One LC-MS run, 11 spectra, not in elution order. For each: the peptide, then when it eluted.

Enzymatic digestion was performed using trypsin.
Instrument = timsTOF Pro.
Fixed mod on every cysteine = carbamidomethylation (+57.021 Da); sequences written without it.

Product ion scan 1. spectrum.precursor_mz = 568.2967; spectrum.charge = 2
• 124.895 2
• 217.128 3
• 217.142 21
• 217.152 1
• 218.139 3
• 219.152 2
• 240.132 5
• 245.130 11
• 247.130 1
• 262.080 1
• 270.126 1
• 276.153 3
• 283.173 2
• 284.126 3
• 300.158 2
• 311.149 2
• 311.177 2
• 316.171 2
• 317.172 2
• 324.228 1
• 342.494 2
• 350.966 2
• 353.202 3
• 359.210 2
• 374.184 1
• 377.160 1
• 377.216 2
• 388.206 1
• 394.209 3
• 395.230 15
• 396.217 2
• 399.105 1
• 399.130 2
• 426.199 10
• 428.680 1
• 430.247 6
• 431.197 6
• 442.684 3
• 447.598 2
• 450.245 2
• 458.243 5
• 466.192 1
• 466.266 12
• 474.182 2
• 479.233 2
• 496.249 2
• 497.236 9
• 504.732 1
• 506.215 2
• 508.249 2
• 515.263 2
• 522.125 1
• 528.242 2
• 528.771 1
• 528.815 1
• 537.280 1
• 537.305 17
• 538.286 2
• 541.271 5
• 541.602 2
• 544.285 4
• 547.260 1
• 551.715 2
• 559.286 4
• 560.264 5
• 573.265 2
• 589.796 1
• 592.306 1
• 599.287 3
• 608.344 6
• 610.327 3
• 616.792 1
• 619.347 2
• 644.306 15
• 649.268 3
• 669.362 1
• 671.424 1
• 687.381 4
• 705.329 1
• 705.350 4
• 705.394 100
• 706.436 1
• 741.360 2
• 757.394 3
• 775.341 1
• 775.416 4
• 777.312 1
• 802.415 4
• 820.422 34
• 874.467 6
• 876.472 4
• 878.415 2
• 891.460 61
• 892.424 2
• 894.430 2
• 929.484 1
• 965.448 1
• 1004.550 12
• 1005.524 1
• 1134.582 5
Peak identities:
m/z 245.130: b2
m/z 284.126: int(ADP)
m/z 300.158: int(LAD)
m/z 316.171: b3
m/z 353.202: y7++
m/z 377.216: y3-H2O
m/z 395.230: y3
m/z 431.197: b4
m/z 458.243: int(PAAAF)
m/z 466.266: y4
m/z 537.305: y5
m/z 559.286: p-H2O++
m/z 599.287: b6
m/z 608.344: y6
m/z 687.381: y7-H2O
m/z 705.394: y7
m/z 741.360: b8
m/z 802.415: y8-H2O
m/z 820.422: y8
m/z 891.460: y9
m/z 1004.550: y10
Candidate: MLADPAAAFTK - 99%
Elution time: 22.3 minutes

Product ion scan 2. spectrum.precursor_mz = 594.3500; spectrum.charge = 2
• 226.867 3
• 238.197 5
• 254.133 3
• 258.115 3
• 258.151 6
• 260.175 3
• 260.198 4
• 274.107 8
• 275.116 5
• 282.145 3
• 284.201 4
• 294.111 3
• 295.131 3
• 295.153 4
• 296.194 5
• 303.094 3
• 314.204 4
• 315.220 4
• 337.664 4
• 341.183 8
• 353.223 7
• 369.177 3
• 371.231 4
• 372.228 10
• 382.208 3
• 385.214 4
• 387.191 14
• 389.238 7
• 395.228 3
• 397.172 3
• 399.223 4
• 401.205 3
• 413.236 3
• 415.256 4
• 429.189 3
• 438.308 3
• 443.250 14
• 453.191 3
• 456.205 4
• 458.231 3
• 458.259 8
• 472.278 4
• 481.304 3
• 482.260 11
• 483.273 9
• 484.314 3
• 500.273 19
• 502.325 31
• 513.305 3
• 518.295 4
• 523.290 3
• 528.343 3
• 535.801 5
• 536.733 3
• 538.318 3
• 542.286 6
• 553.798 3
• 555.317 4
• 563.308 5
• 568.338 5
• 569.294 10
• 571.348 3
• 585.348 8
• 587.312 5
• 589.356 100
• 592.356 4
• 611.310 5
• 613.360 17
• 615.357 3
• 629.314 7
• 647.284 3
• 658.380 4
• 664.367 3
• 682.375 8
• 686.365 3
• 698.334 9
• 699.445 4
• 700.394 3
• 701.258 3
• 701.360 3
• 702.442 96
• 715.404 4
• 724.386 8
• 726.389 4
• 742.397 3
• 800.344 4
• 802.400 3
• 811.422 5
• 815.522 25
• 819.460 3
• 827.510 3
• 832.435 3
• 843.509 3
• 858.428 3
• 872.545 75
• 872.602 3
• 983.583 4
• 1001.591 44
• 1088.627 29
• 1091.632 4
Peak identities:
m/z 260.198: y2
m/z 371.231: y3-H2O
m/z 387.191: int(SEGL)
m/z 389.238: y3
m/z 443.250: int(LSLE)
m/z 484.314: y4-H2O
m/z 502.325: y4
m/z 571.348: y5-H2O
m/z 585.348: p-H2O++
m/z 589.356: y5
m/z 658.380: a7
m/z 686.365: b7
m/z 702.442: y6
m/z 815.522: y7
m/z 872.545: y8
m/z 983.583: y9-H2O
m/z 1001.591: y9
m/z 1088.627: y10
Candidate: VSEGLLSLEIK - 99%
Elution time: 26.1 minutes

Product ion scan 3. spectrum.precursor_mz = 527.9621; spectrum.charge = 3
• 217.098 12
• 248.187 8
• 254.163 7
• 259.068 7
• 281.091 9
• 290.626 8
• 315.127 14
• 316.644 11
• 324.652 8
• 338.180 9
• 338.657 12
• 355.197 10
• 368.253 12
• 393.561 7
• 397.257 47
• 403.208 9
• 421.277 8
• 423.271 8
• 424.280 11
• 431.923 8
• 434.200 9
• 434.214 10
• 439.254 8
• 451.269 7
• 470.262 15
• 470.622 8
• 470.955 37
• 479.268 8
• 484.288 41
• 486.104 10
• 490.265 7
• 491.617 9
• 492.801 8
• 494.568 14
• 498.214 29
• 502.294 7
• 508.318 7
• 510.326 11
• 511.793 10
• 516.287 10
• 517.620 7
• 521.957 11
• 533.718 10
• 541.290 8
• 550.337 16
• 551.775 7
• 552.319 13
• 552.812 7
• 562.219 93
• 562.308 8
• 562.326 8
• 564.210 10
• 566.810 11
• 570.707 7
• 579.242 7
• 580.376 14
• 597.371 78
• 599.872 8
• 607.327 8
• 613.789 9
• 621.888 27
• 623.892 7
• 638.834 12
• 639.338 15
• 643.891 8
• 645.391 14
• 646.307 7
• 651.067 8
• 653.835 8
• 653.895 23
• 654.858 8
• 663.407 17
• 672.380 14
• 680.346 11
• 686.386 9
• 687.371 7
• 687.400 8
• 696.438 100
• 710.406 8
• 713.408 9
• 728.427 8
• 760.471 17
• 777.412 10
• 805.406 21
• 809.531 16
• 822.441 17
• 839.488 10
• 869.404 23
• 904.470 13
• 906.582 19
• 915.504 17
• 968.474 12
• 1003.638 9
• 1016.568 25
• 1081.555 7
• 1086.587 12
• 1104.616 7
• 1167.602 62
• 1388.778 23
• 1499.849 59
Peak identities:
m/z 338.657: b5++
m/z 397.257: y3
m/z 451.269: int(ISHL)
m/z 484.288: y4
m/z 521.957: p-H2O+++
m/z 541.290: b9-NH3++
m/z 562.219: b4-NH3
m/z 579.242: b4
m/z 580.376: y10++
m/z 597.371: y5
m/z 621.888: y11-CH4SO++
m/z 653.895: y11++
m/z 696.438: y6
m/z 809.531: y7
m/z 869.404: b7-NH3
m/z 906.582: y8
m/z 968.474: b8-NH3
m/z 1003.638: y9
m/z 1081.555: b9-NH3
m/z 1167.602: b10-H2O
Candidate: QM[Oxidation]M[Oxidation]RPPLVISHLK - 99%
Elution time: 13.1 minutes

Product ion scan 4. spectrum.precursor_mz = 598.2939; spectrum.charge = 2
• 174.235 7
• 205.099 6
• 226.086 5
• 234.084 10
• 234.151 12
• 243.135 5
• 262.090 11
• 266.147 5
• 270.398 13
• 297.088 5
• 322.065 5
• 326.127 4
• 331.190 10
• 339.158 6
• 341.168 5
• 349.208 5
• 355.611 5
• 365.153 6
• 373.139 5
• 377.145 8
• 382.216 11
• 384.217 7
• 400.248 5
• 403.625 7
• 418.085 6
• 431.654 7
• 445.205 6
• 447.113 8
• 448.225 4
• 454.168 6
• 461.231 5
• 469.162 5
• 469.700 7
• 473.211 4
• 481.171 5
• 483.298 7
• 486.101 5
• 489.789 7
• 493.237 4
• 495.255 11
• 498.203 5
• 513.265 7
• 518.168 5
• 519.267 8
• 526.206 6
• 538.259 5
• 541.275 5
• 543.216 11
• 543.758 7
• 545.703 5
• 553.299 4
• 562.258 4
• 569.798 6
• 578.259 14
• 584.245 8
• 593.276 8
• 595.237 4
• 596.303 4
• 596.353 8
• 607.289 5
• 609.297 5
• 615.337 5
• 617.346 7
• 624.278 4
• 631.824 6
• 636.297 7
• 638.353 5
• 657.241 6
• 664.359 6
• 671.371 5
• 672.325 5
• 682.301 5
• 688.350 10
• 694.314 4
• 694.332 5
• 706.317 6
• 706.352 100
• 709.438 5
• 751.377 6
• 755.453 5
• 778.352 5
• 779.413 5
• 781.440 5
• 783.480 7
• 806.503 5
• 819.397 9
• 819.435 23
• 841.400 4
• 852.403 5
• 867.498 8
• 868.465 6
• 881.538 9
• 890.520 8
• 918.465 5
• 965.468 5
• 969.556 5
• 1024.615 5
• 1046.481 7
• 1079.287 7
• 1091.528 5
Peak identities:
m/z 377.145: b3
m/z 473.211: int(PNNF)
m/z 495.255: y4
m/z 609.297: y5
m/z 706.352: y6
m/z 819.435: y7
Candidate: NDFLPNNFSK - 99%
Elution time: 21.0 minutes

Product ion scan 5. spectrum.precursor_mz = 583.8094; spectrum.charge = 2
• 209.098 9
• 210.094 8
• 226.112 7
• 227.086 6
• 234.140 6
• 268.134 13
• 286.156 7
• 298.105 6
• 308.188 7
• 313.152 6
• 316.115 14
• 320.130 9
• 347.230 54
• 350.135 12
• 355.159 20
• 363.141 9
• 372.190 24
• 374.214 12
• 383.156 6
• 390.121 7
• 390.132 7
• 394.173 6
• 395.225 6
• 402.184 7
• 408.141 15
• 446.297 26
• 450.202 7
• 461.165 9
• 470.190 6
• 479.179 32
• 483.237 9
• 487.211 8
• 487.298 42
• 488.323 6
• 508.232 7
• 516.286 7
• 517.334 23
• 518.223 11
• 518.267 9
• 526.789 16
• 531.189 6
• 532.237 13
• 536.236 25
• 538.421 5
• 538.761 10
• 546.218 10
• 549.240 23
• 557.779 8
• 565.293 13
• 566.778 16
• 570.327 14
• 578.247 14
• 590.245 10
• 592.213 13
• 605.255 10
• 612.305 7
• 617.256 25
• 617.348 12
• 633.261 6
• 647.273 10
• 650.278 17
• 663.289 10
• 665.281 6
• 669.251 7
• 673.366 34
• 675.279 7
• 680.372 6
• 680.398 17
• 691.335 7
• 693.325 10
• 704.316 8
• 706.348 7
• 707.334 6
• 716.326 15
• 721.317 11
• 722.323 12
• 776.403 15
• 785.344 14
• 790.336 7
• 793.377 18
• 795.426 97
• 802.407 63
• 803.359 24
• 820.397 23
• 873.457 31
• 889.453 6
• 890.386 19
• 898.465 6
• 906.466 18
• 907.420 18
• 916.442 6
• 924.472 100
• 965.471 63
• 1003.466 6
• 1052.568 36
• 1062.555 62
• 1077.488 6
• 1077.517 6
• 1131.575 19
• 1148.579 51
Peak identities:
m/z 347.230: y3
m/z 350.135: int(DYA)
m/z 355.159: b3-NH3
m/z 372.190: b3
m/z 390.132: int(EDY-H2O)
m/z 402.184: b7-NH3++
m/z 408.141: int(EDY)
m/z 446.297: y4
m/z 470.190: b4-NH3
m/z 479.179: int(EDYA)
m/z 487.211: b4
m/z 517.334: y5
m/z 518.267: y9-NH3++
m/z 526.789: y9++
m/z 536.236: int(KEDY)
m/z 633.261: b5-NH3
m/z 650.278: b5
m/z 680.398: y6
m/z 693.325: a6
m/z 721.317: b6
m/z 795.426: y7
m/z 803.359: b7-NH3
m/z 820.397: b7
m/z 890.386: b8-NH3
m/z 906.466: y8-H2O
m/z 907.420: b8
m/z 924.472: y8
m/z 1003.466: b9-NH3
m/z 1052.568: y9
Candidate: NKEDYAVSLK - 99%
Elution time: 10.7 minutes

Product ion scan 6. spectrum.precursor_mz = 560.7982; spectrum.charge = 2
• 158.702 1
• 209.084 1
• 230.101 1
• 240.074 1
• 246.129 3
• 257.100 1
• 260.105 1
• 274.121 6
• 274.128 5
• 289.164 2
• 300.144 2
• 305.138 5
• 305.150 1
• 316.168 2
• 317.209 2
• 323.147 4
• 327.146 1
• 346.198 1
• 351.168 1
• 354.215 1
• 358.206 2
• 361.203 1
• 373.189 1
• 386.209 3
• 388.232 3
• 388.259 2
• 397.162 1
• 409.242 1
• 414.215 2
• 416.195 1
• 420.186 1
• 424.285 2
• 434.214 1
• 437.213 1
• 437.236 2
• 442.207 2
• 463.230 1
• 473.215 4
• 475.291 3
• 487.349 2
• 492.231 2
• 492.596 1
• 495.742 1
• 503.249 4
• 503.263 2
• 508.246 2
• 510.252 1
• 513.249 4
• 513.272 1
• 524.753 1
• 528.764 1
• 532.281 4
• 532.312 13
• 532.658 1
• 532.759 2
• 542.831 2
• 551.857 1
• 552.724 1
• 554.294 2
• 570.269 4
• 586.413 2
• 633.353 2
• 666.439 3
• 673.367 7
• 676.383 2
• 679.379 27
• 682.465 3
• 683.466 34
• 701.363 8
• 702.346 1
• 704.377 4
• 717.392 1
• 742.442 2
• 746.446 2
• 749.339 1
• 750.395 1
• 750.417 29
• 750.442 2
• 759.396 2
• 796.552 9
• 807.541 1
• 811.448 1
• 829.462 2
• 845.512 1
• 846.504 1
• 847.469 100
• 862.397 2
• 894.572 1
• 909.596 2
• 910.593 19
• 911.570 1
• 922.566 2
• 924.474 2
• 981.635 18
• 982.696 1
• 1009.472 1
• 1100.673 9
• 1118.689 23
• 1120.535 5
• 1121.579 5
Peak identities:
m/z 246.129: a2
m/z 274.121: b2
m/z 316.168: int(PAF)
m/z 373.189: int(PAFG)
m/z 388.259: y4
m/z 414.215: a4
m/z 442.207: b4
m/z 475.291: y5
m/z 495.742: y10-NH3++
m/z 532.312: y6
m/z 679.379: y7
m/z 750.417: y8
m/z 829.462: y9-H2O
m/z 847.469: y9
Candidate: LCPAFGSAGIK - 99%
Elution time: 17.9 minutes

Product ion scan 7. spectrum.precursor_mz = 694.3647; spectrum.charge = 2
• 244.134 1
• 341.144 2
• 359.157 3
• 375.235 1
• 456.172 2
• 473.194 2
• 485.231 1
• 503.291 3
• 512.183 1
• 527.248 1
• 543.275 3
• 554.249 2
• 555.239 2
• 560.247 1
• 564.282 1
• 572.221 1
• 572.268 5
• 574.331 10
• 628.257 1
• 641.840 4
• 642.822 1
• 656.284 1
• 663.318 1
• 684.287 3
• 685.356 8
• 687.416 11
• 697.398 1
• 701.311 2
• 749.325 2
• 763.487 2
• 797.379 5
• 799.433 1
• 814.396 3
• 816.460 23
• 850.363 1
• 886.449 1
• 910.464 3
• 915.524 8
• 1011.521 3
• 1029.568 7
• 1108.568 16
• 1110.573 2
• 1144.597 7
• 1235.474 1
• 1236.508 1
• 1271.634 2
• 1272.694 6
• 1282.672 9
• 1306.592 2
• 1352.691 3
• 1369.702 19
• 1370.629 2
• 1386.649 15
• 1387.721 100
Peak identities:
m/z 341.144: b3-H2O
m/z 359.157: b3
m/z 375.235: y3
m/z 456.172: b4-NH3
m/z 473.194: b4
m/z 503.291: y4
m/z 555.239: b5-NH3
m/z 572.268: b5
m/z 574.331: y5
m/z 684.287: b6-NH3
m/z 685.356: p-H2O++
m/z 687.416: y6
m/z 701.311: b6
m/z 799.433: y7-NH3
m/z 814.396: b7
m/z 816.460: y7
m/z 915.524: y8
m/z 1029.568: y9
m/z 1144.597: y10
m/z 1272.694: y11
m/z 1387.721: p
Candidate: DKDNVELAQTVR - 99%
Elution time: 12.4 minutes

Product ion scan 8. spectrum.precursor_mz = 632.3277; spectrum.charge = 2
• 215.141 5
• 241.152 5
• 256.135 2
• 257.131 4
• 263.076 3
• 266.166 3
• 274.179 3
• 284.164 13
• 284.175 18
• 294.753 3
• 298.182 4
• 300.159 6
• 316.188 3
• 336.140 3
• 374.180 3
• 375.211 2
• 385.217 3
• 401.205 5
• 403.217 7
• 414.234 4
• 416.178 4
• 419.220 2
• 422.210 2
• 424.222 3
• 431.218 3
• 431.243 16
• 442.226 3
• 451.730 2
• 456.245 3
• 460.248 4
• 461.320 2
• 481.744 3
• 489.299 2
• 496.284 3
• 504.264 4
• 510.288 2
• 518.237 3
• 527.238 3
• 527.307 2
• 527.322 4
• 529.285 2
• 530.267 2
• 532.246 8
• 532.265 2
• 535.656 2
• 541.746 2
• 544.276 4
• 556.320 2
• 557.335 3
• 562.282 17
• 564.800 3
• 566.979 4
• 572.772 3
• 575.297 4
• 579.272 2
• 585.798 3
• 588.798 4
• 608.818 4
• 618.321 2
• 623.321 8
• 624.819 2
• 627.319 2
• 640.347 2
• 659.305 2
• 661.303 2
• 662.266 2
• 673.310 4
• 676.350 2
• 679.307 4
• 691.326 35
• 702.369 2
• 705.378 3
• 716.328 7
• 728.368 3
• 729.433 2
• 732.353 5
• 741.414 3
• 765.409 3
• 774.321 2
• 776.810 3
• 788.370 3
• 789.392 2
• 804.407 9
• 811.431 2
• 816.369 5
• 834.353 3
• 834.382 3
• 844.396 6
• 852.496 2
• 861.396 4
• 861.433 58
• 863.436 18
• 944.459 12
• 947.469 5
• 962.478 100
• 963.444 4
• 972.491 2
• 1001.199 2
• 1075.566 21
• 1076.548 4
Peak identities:
m/z 215.141: int(TI)
m/z 274.179: a3
m/z 284.164: b3-H2O
m/z 284.175: y2
m/z 300.159: int(GIE)
m/z 316.188: int(TIT)
m/z 401.205: int(TGIE)
m/z 403.217: b4
m/z 416.178: int(MFH)
m/z 422.210: y7-H2O++
m/z 431.218: y7++
m/z 431.243: y3
m/z 442.226: b5-H2O
m/z 460.248: b5
m/z 481.744: y8++
m/z 529.285: y9-H2O++
m/z 562.282: y4
m/z 588.798: y10++
m/z 623.321: p-H2O++
m/z 673.310: y5-H2O
m/z 691.326: y5
m/z 702.369: b7
m/z 804.407: y6
m/z 844.396: y7-NH3
m/z 861.433: y7
m/z 944.459: y8-H2O
m/z 962.478: y8
m/z 1075.566: y9
Candidate: STITGIEMFHK - 99%
Elution time: 19.3 minutes

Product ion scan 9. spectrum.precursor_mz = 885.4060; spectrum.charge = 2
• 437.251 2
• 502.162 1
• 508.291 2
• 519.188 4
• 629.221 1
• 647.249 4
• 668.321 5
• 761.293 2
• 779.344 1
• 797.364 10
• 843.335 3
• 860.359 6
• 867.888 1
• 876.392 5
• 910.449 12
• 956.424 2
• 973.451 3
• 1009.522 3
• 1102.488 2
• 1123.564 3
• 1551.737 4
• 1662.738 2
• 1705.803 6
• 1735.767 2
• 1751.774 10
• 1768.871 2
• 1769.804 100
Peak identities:
m/z 437.251: y3
m/z 502.162: b5-NH3
m/z 508.291: y4
m/z 519.188: b5
m/z 647.249: b6
m/z 668.321: y5
m/z 761.293: b7
m/z 797.364: y6
m/z 843.335: b8-NH3
m/z 860.359: b8
m/z 876.392: p-H2O++
m/z 910.449: y7
m/z 956.424: b9-NH3
m/z 973.451: b9
m/z 1009.522: y8
m/z 1102.488: b10
m/z 1123.564: y9
m/z 1551.737: y13
m/z 1769.804: p
Candidate: AM[Oxidation]NGEQNVIECAYVR - 99%
Elution time: 18.7 minutes

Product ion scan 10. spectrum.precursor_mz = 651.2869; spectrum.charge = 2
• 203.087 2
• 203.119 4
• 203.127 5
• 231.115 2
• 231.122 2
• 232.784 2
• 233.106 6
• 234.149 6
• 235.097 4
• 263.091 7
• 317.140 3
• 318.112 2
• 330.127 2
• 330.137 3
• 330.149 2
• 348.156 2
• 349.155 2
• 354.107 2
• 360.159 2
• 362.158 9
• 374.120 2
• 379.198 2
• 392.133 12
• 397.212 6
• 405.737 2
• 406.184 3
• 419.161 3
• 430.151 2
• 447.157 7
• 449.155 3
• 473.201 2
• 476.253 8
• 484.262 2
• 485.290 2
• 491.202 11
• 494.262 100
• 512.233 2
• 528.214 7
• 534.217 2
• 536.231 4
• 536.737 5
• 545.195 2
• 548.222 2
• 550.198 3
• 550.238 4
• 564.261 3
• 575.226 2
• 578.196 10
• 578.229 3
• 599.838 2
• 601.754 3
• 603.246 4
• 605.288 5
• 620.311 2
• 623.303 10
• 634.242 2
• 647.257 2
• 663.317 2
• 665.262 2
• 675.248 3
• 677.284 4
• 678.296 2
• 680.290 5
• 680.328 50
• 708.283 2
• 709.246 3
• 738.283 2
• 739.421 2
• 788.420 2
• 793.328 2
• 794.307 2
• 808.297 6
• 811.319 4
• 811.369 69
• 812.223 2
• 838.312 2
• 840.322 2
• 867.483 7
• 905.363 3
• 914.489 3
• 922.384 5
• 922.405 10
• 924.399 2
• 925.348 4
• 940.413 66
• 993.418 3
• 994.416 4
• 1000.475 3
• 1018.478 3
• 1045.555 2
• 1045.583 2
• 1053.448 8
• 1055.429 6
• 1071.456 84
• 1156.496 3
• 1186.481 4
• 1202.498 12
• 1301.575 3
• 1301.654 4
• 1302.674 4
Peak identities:
m/z 203.119: a2
m/z 231.115: b2
m/z 234.149: y2
m/z 235.097: int(MM-CO)
m/z 263.091: int(MM)
m/z 318.112: int(EMG)
m/z 330.149: int(PYS-H2O)
m/z 348.156: int(PYS)
m/z 362.158: b3
m/z 374.120: int(MME-H2O)
m/z 379.198: y3-H2O
m/z 392.133: int(MME)
m/z 397.212: y3
m/z 406.184: y7++
m/z 447.157: int(EMGE)
m/z 449.155: int(MEMG)
m/z 476.253: y4-H2O
m/z 491.202: b4
m/z 494.262: y4
m/z 536.231: y9++
m/z 601.754: y10++
m/z 605.288: y5-H2O
m/z 623.303: y5
m/z 680.328: y6
m/z 808.297: b7
m/z 811.369: y7
m/z 905.363: b8
m/z 922.405: y8-H2O
m/z 940.413: y8
m/z 1053.448: y9-H2O
m/z 1071.456: y9
m/z 1202.498: y10
Candidate: VMMEMGEPYSK - 99%
Elution time: 18.1 minutes

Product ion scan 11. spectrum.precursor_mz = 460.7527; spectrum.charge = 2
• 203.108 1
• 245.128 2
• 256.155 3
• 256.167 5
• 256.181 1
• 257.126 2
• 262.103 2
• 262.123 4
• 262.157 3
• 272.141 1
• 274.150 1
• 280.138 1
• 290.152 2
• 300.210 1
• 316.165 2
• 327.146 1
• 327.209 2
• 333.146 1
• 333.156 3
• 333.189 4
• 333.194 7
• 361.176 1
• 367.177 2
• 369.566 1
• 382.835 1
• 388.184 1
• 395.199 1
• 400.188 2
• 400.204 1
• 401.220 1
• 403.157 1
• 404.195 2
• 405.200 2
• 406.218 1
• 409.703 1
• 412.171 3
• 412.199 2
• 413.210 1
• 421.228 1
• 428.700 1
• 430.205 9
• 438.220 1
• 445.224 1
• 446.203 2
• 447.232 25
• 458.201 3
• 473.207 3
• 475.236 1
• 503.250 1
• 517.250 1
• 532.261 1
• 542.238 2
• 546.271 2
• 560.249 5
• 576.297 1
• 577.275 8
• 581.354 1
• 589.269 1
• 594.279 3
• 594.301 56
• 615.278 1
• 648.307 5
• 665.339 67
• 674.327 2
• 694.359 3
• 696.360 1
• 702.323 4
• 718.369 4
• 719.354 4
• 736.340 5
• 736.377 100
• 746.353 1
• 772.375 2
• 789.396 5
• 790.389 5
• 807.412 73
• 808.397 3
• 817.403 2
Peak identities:
m/z 245.128: y2-NH3
m/z 256.167: b3
m/z 290.152: int(AAF)
m/z 316.165: y3-NH3
m/z 333.156: int(AFN)
m/z 333.189: y3
m/z 404.195: int(AAFN)
m/z 430.205: y4-NH3
m/z 447.232: y4
m/z 576.297: y5-H2O
m/z 577.275: y5-NH3
m/z 594.301: y5
m/z 648.307: y6-NH3
m/z 665.339: y6
m/z 718.369: y7-H2O
m/z 719.354: y7-NH3
m/z 736.377: y7
m/z 789.396: y8-H2O
m/z 790.389: y8-NH3
m/z 807.412: y8
Candidate: LAAAFNASR - 99%
Elution time: 11.9 minutes